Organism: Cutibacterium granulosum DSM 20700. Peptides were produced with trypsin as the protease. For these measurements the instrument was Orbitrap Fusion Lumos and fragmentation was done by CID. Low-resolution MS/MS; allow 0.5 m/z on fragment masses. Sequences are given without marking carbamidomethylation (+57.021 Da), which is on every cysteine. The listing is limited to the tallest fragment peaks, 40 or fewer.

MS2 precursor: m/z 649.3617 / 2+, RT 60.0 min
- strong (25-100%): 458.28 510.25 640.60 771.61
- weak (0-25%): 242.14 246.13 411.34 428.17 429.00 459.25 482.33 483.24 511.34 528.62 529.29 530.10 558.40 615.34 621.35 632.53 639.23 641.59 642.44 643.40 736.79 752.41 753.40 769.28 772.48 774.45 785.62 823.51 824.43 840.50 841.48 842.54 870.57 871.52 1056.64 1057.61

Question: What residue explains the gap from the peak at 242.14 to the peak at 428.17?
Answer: The separation is 186.03, consistent with tryptophan (W) at residue mass 186.08.

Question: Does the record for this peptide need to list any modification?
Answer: No, there is none to report.

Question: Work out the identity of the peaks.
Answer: y(2) 246.13 | y(4) 458.28 | y(5) 529.29 | y(6) 642.44 | y(7) 771.61 | y(8) 870.57 | y(9) 1056.64 | b(2) 242.14 | b(3) 428.17 | b(7) 840.50 | y(7)-H2O 753.40 | b(3)-NH3 411.34 | b(4)-NH3 510.25 | b(6)-NH3 752.41 | b(7)-NH3 823.51 | precursor-H2O++ 640.60 | y(4) 13C 459.25 | y(5) 13C 530.10 | y(7) 13C 772.48 | b(7)-NH3 13C 824.43 | b(7) 13C 841.48

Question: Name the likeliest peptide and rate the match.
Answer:
#1 QLWVELAPDVK, 0.99